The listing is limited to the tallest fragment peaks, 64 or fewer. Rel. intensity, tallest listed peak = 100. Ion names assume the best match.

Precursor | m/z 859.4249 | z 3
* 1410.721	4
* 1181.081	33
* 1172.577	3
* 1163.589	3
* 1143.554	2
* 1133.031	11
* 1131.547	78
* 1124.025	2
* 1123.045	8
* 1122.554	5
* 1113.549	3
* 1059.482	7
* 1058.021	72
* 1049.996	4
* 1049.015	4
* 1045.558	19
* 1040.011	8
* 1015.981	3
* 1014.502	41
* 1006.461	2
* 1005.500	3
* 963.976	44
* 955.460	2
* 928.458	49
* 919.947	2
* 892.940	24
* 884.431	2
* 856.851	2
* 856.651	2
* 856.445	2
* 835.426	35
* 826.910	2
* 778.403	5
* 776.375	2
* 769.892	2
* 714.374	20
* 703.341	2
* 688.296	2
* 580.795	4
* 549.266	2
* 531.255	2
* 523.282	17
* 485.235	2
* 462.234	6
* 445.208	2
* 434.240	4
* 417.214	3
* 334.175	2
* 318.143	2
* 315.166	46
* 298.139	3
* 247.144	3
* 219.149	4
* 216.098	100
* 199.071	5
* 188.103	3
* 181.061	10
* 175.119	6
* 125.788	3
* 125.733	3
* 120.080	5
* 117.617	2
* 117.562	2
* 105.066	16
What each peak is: 216.098 -> b(2) | 1131.547 -> y(20)^2 | 1058.021 -> y(19)^2 | 928.458 -> y(16)^2 | 315.166 -> b(3) | 963.976 -> y(17)^2 | 1014.502 -> y(18)^2 | 835.426 -> y(14)^2 | 1181.081 -> y(21)^2 | 892.940 -> y(15)^2 | 714.374 -> y(12)^2 | 1045.558 -> y(8) | 523.282 -> y(8)^2 | 1123.045 -> y(20)-NH3^2 | 462.234 -> b(4) | 175.119 -> y(1) | 199.071 -> b(2)-NH3 | 778.403 -> y(13)^2 | 120.080 -> F immonium | 1122.554 -> y(20)-H2O^2 | 580.795 -> y(9)^2 | 1049.015 -> y(19)-H2O^2 | 219.149 -> internal VF-CO | 434.240 -> a(4) | 1410.721 -> y(12)-NH3 | 247.144 -> internal VF | 1172.577 -> y(21)-NH3^2 | 298.139 -> b(3)-NH3 | 188.103 -> a(2) | 1005.500 -> y(18)-H2O^2 | 919.947 -> y(16)-NH3^2 | 955.460 -> y(17)-NH3^2 | 826.910 -> y(14)-NH3^2 | 884.431 -> y(15)-NH3^2 | 334.175 -> internal VFS | 445.208 -> b(4)-NH3 | 776.375 -> y(6) | 769.892 -> y(13)-NH3^2 | 703.341 -> b(7)-H2O | 1143.554 -> y(9)-NH3 | 549.266 -> b(5) | 531.255 -> b(5)-H2O
Ranked matches:
#1 SQVFSTAADNQPAVDIRIC(+71.04)QGER 0.70
#2 other 0.30
Precursor neutral mass: 2575.253 Da

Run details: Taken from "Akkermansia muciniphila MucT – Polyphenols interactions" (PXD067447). Source species: Akkermansia muciniphila ATCC BAA-835. Sample conditions: strain: MucT (ATCC BAA-835); material: cells; medium: basal medium; treatment: vehicle control; time: 12 h. Proteins were digested with trypsin. Fragmentation was carried out by HCD, with Orbitrap Exploris 480 as the instrument.